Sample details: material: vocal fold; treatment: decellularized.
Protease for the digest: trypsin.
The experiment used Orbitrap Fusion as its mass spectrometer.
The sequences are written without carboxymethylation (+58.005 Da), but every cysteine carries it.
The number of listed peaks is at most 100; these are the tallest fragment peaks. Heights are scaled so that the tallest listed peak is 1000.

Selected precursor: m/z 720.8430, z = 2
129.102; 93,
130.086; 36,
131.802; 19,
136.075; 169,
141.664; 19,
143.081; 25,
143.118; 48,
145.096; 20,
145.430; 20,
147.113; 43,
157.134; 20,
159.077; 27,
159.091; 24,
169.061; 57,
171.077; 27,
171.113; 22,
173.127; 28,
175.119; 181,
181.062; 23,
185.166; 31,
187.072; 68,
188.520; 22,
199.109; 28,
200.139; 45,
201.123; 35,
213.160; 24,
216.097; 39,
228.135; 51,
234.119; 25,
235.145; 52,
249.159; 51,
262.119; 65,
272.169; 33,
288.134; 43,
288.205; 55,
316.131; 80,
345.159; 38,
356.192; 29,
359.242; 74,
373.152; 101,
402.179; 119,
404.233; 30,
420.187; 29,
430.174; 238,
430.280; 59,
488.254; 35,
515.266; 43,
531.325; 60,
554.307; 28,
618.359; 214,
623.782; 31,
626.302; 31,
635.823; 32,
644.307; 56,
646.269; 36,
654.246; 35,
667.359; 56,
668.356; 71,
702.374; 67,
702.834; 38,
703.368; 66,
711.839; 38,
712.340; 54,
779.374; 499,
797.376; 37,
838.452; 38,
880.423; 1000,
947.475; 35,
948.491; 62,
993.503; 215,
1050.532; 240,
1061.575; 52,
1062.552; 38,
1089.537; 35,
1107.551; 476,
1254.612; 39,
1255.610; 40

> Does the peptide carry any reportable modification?
Negative.

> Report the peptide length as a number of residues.
Its length is 14 residues.

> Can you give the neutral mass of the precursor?
1439.671 Da, which is the difference m/z − 1.00728 multiplied by 2.

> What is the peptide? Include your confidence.
#1 EGFGGLTCSTAAIR [almost certain]

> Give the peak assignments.
175.119 -> y1 | 288.205 -> y2 | 359.242 -> y3 | 430.280 -> y4 | 531.325 -> y5 | 618.359 -> y6 | 779.374 -> y7 | 880.423 -> y8 | 993.503 -> y9 | 1050.532 -> y10 | 1107.551 -> y11 | 1254.612 -> y12 | 187.072 -> b2 | 488.254 -> y9-H2O^2 | 1089.537 -> y11-H2O | 169.061 -> b2-H2O | 316.131 -> b3-H2O | 373.152 -> b4-H2O | 430.174 -> b5-H2O | 644.307 -> b7-H2O | 159.077 -> a2 | 711.839 -> precursor-H2O^2 | 712.340 -> precursor-NH3^2 | 143.081 -> int AA | 143.118 -> int GL-CO | 171.113 -> int GL | 228.135 -> int GGL | 262.119 -> int GFG | 1255.610 -> y12 iso1

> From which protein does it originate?
Laminin subunit beta-3 (A0A4X1THV0), residues 505 to 518; the same sequence is also encoded elsewhere (other genes: 16).

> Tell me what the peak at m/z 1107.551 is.
The ion y11 accounts for m/z 1107.551: the last 11 residues (GGLTCSTAAIR), charge 1+.